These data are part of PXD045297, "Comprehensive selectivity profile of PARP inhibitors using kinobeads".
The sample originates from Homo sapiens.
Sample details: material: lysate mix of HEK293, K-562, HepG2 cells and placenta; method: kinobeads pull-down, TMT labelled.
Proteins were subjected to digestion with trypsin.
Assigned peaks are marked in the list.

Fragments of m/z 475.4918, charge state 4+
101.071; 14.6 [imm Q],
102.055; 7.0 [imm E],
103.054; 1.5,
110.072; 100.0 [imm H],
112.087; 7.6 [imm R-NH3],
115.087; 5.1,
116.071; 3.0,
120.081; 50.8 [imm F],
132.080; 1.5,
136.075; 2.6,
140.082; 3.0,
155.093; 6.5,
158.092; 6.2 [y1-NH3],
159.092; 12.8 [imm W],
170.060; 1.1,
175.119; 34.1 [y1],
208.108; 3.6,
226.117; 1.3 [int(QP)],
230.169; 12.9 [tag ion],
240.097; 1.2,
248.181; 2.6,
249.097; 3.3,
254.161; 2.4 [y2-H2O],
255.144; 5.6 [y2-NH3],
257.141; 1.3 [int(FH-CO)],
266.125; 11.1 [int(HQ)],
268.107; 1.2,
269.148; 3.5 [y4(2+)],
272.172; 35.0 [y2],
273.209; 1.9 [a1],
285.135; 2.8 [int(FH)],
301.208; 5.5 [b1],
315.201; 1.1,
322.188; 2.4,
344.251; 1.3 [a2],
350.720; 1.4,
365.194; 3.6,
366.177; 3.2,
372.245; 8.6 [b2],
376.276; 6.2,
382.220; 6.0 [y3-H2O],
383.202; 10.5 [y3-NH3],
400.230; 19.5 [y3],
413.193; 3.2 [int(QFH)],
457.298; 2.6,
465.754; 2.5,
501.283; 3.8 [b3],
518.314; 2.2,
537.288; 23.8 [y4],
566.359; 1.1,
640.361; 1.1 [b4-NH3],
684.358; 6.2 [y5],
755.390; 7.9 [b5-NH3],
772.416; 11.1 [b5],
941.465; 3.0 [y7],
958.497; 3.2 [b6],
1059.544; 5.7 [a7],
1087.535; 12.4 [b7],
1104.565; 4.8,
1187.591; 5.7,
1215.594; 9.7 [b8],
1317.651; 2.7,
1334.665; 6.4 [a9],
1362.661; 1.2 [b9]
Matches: {"(+229.16)-AAERDWEQFHQPR": 0.99}
Calculated monoisotopic mass: 1897.9386 Da
Share of listed intensity explained: 86%
Source protein: dCTP pyrophosphatase 1 (DCTPP1, Q9H773)
Protein's organism: Homo sapiens
Observed mass: 1897.938 Da
Cleavage: one end was not made by the enzyme